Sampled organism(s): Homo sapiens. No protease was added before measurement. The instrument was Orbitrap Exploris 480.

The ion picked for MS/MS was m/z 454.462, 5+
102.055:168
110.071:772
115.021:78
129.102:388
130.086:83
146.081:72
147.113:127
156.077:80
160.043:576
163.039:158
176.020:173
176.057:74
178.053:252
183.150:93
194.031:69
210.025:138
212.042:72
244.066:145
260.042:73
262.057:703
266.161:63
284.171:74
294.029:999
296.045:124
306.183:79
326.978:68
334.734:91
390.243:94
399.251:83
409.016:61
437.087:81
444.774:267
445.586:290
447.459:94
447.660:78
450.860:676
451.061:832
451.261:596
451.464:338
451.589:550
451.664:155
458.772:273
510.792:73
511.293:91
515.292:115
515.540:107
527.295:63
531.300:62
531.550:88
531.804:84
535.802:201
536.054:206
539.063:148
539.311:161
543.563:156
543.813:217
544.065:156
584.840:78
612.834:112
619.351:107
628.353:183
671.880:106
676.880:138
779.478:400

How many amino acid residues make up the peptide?
19 residues long.

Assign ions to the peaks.
147.11 y1, 284.17 y2, 334.73 y5(2+), 399.25 y6(2+), 584.84 y9(2+), 628.35 y10(2+), 676.88 y11(2+), 451.59 y11(3+), 779.48 b7, 390.24 b7(2+), 458.77 b8(2+), 306.18 b8(3+), 671.88 b12(2+), 129.10 y1-18, 130.09 y1-17, 266.16 y2-18, 619.35 y10-18(2+), 183.15 a2, 450.86 precursor-18(5+), 451.06 precursor-17(5+), 102.06 immonium E, 110.07 immonium H, 451.26 precursor-17(5+) iso1, 451.46 precursor-17(5+) iso2, 451.66 precursor-17(5+) iso3

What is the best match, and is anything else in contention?
#1 PLARDLLHPSLEEEKKKHK | near certain

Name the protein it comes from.
Ribosomal protein eS27-like (RPS27L, Q71UM5), residues 2 to 20.

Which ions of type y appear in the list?
y1, y2, y5, y6, y9, y10 and y11.